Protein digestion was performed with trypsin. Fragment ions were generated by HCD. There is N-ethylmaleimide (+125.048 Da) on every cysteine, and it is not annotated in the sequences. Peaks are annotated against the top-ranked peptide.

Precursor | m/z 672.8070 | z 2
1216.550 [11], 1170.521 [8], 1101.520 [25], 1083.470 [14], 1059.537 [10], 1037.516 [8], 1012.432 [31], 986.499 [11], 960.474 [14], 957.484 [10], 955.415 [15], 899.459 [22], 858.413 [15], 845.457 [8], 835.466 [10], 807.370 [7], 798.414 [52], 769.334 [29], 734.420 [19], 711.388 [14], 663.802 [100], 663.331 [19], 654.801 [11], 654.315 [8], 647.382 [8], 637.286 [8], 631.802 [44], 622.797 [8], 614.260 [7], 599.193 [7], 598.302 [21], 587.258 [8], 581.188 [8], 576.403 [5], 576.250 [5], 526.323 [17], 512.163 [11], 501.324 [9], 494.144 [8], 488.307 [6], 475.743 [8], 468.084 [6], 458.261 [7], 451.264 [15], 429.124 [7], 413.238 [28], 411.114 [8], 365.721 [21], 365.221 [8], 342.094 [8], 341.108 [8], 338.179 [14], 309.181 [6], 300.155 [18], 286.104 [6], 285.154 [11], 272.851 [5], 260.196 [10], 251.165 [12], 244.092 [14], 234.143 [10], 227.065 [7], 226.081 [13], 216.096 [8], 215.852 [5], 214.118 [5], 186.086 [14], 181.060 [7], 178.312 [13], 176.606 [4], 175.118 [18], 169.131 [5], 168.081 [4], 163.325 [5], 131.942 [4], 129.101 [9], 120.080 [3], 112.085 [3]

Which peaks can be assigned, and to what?
175.118	y1 +R
338.179	y2 +Y
451.264	y3 +L
598.302	y4 +M(ox)
711.388	y5 +L
798.414	y6 +S
899.459	y7 +T
986.499	y8 +S
1101.520	y9 +D
1216.550	y10 +D
244.092	b2 +QD
647.382	y5-CH4SO
734.420	y6-CH4SO
835.466	y7-CH4SO
1037.516	y9-CH4SO
226.081	b2-H2O
227.065	b2-NH3
341.108	b3-H2O
342.094	b3-NH3
429.124	b4-NH3
216.096	a2
663.802	precursor-H2O++
112.085	imm. R-NH3

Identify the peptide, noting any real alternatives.
QDDSTSLM(ox)LYR, firm
Probably mixed in: SSSAGWSDFADSK, 2+, precursor 672.79. Ions: y2 234.143, y7 769.334, y8 955.415, y9 1012.432, y10 1083.470